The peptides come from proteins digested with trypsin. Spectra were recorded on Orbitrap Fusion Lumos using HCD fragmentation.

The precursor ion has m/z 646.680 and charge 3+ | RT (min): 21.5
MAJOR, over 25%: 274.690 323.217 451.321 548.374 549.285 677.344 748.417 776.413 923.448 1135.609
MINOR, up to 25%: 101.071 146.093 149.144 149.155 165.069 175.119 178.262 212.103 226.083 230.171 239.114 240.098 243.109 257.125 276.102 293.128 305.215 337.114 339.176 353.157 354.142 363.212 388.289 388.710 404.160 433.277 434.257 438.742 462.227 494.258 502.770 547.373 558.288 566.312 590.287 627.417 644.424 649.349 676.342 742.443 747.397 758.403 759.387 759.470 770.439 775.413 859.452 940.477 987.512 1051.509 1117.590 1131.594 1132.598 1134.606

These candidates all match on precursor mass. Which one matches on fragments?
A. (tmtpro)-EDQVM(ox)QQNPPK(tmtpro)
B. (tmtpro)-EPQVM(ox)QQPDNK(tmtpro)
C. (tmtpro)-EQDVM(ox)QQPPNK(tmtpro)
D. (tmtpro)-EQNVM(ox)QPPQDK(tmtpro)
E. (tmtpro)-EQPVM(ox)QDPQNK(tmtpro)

It's A: (tmtpro)-EDQVM(ox)QQNPPK(tmtpro). The b and y ion matches total 11 for A, 2 for B, 7 for C, 3 for D and 2 for E.

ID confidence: 99%
Peak annotations: 451.321: y1; 548.374: y2; 274.690: y2²⁺; 323.217: y3²⁺; 759.470: y4; 434.257: b1; 549.285: b2; 677.344: b3; 776.413: b4; 923.448: b5; 1051.509: b6; 627.417: y3-H2O; 742.443: y4-NH3; 758.403: b4-H2O; 759.387: b4-NH3; 859.452: b5-CH4SO; 987.512: b6-CH4SO; 649.349: a3; 748.417: a4; 212.103: NP internal; 243.109: QN internal; 257.125: QQ internal; 276.102: M(ox)Q internal; 404.160: M(ox)QQ internal; 101.071: Q immonium; 305.215: whole tag